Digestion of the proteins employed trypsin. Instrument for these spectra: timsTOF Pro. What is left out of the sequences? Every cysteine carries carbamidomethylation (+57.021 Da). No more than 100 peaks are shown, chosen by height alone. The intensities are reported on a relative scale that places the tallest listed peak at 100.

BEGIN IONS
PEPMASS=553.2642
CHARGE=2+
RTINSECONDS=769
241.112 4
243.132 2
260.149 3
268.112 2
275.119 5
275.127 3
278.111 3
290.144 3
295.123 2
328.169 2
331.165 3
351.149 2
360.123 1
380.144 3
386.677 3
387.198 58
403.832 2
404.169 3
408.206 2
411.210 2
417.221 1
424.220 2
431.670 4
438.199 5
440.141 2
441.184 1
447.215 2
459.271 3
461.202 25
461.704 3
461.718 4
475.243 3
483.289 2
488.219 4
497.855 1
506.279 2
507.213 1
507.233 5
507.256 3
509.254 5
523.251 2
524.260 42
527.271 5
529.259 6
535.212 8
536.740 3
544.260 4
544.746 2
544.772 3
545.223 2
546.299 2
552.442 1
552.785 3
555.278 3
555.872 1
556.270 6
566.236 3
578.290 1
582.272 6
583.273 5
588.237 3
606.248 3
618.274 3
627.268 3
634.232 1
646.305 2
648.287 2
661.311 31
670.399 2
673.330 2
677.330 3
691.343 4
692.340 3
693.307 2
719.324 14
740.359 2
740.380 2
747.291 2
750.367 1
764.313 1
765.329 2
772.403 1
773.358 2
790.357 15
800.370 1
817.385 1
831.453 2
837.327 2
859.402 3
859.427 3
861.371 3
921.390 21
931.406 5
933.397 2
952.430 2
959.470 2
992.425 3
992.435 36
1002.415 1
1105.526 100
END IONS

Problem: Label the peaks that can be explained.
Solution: 290.144 -> y2, 387.198 -> y3, 524.260 -> y4, 661.311 -> y5, 331.165 -> y5²⁺, 790.357 -> y6, 921.390 -> y7, 461.202 -> y7²⁺, 992.435 -> y8, 582.272 -> b5, 719.324 -> b6, 931.406 -> b8, 507.233 -> y4-NH3, 386.677 -> y6-H2O²⁺, 544.260 -> precursor-H2O²⁺, 544.746 -> precursor-NH3²⁺, 1105.526 -> precursor, 404.169 -> internal EHH, 461.704 -> y7²⁺ isotope

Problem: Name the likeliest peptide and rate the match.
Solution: LAMEHHPDR [confident, 99%]

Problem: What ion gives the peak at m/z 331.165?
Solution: Ion: y5²⁺. m/z: 331.165. Corresponds to the last 5 residues (HHPDR), charge 2+.

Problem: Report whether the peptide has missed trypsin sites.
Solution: None were missed.

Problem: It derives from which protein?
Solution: Chaperone protein DnaJ (dnaJ, P22305), residues 26 to 34.

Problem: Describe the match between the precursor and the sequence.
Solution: theoretical_mz=553.2640; error=+0.3 ppm.